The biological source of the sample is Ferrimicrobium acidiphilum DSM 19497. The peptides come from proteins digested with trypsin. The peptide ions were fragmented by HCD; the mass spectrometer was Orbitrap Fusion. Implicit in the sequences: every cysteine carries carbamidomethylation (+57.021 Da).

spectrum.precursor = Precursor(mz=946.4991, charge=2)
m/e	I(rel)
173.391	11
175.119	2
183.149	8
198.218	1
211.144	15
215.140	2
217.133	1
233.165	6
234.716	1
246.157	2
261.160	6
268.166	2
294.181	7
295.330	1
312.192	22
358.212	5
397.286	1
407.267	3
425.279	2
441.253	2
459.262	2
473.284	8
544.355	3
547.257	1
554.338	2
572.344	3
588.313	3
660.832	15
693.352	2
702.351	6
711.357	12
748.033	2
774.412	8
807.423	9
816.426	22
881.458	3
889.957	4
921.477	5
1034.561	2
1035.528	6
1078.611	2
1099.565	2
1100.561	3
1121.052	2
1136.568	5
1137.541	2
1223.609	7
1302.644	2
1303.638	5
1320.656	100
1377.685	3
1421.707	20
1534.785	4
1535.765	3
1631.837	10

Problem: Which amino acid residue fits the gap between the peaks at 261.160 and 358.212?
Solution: Between the peaks lies a gap of 97.052, matching proline (P), for which the residue mass is 97.053.

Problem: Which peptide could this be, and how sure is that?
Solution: IFPLTPSTNFSVDNLAR [99%]

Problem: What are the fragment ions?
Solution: 175.119 = y1, 246.157 = y2, 473.284 = y4, 588.313 = y5, 774.412 = y7, 921.477 = y8, 1035.528 = y9, 1136.568 = y10, 1223.609 = y11, 1320.656 = y12, 660.832 = y12++, 1421.707 = y13, 711.357 = y13++, 1534.785 = y14, 1631.837 = y15, 816.426 = y15++, 889.957 = y16++, 261.160 = b2, 358.212 = b3, 572.344 = b5, 1302.644 = y12-H2O, 1303.638 = y12-NH3, 702.351 = y13-H2O++, 807.423 = y15-H2O++, 554.338 = b5-H2O, 233.165 = a2, 183.149 = internal-PL-CO, 211.144 = internal-PL, 215.140 = internal-LT, 294.181 = internal-PLT-H2O, 312.192 = internal-PLT, 459.262 = internal-FPLT

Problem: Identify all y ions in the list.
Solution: y1, y2, y4, y5, y7, y8, y9, y10, y11, y12, y13, y14, y15 and y16.

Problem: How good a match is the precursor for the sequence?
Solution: The error is -0.2 ppm, given a calculated m/z of 946.4993.

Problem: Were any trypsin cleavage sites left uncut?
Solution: No.